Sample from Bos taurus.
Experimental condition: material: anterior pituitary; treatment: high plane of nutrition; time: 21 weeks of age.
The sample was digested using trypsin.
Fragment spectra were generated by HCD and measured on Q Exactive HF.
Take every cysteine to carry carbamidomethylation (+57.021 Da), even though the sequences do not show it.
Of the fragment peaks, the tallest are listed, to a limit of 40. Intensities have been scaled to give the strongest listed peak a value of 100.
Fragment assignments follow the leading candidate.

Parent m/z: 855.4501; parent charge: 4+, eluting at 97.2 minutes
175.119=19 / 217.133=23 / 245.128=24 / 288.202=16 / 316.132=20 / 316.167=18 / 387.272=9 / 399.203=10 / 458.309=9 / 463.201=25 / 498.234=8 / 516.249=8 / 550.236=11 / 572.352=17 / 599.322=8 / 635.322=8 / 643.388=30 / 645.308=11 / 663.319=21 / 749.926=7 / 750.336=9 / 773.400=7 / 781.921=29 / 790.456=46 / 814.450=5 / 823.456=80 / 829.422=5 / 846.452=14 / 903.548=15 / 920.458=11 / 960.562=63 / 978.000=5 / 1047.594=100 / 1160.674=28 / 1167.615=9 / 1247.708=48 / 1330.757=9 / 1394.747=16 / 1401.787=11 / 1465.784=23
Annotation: 978.00 = y20++, 829.42 = b7, 1167.62 = b10 +PQL, 1394.75 = b28++, 1465.78 = y15-H2O, 920.46 = y19-H2O++
Candidate: (pyro)-QGLYDRLPQLPVTPGMEGAGVVIAVGEGVNDRK, low, 60%
Precursor neutral mass: 3417.771 Da
Another precursor seems to contribute: FPAM(ox)SLSGLFANAVLR/2 at m/z 855.46, with 175.12 = y1, 245.13 = b2, 288.20 = y2, 316.17 = b3, 387.27 = y3, 458.31 = y4, 463.20 = b4, 550.24 = b5, 572.35 = y5, 643.39 = y6, 663.32 = b6, 790.46 = y7, 960.56 = y9, 1047.59 = y10, 1160.67 = y11, 1247.71 = y12